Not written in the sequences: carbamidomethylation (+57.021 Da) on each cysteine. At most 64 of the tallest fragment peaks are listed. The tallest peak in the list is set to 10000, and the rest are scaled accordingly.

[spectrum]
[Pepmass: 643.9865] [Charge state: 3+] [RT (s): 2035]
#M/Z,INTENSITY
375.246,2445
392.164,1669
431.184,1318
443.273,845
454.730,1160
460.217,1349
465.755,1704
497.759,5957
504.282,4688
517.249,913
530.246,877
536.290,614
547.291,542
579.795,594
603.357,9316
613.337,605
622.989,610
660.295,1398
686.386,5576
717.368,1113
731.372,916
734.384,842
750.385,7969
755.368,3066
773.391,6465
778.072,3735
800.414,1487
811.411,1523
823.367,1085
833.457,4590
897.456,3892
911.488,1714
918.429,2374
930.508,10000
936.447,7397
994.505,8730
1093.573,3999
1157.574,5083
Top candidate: SDQSNKIYPFM[Oxidation]VELSR (99%)
Mods: oxidation on M11 | Formula: C84H132N22O28S | Error: +3.9 ppm | Share of listed intensity explained: 83% | Measured neutral mass: 1928.938 Da | Order not shown by the fragments: S1-Q3, S4-K6, E13-R16
Fragment assignments: 392.164 = internal-PFM[Oxidation] | 460.217 = b8-NH3++ | 465.755 = y8-CH4SO++ | 497.759 = y8++ | 504.282 = y4 | 517.249 = b9++ | 603.357 = y5 | 660.295 = b6 | 686.386 = y6-CH4SO | 750.385 = y6 | 755.368 = b7-H2O | 773.391 = b7 | 800.414 = y13++ | 833.457 = y7-CH4SO | 897.456 = y7 | 918.429 = b8-H2O | 930.508 = y8-CH4SO | 936.447 = b8 | 994.505 = y8 | 1093.573 = y9-CH4SO | 1157.574 = y9

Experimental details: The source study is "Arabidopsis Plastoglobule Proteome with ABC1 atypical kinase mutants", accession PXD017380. organism=Arabidopsis thaliana. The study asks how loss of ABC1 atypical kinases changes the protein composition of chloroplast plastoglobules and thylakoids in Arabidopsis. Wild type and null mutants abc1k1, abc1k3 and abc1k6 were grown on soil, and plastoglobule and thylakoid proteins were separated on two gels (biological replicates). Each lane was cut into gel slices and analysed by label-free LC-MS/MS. Experimental condition: strain: Col-0; time: 2.5 weeks growth; medium: soil, 16 hour photoperiod. Digest: trypsin. Recorded on Q Exactive.